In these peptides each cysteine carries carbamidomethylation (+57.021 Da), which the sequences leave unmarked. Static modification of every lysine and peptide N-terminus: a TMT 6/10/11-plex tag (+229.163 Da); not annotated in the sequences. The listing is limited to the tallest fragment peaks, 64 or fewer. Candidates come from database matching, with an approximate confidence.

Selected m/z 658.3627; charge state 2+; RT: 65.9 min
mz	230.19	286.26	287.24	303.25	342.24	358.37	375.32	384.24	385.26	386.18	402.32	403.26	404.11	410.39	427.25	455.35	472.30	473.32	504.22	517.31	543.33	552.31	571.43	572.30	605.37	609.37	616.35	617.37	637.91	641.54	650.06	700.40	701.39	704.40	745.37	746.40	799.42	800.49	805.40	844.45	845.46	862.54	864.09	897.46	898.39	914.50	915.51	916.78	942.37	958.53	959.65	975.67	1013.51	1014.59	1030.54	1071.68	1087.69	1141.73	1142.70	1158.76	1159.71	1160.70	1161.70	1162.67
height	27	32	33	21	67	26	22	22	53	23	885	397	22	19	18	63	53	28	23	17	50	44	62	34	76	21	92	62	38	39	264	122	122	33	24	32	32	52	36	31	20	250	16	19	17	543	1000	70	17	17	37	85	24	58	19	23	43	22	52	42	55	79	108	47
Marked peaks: 402.32 [y4], 914.50 [b7], 700.40 [b5], 616.35 [y6], 455.35 [b3-17], 571.43 [b4], 472.30 [b3], 385.26 [y4-17], 543.33 [a4], 287.24 [b1], 799.42 [b6], 286.26 [y3-17], 844.45 [y8], 358.37 [b2], 1013.51 [b8], 745.37 [y7], 1141.73 [b10], 384.24 [y4-18], 303.25 [y3], 845.46 [y8 M+1], 897.46 [b7-17], 517.31 [y5], 958.53 [y9]
Possible identities:
  GANVEVDVGAR (99%)
PTMs: only the fixed ones
Chemical formula: C52[13C]4H95N16[15N]O19
Monoisotopic mass: 1314.7095 Da
Intensity explained: 39%
Precursor neutral mass: 1314.711 Da
Order not shown by the fragments: G9-A10

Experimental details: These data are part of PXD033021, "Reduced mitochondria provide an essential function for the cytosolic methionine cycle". The sample originates from Paratrimastix pyriformis. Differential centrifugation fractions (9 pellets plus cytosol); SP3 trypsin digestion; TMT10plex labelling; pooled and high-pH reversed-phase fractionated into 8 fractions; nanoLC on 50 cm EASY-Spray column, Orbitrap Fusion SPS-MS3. Experimental condition: material: cells; tmt channels: differential centrifugation subcellular fractions (LOPIT). Proteolysis: trypsin. Measured on Orbitrap Fusion (CID). Fragment masses are of low resolution, good to about 0.5 m/z.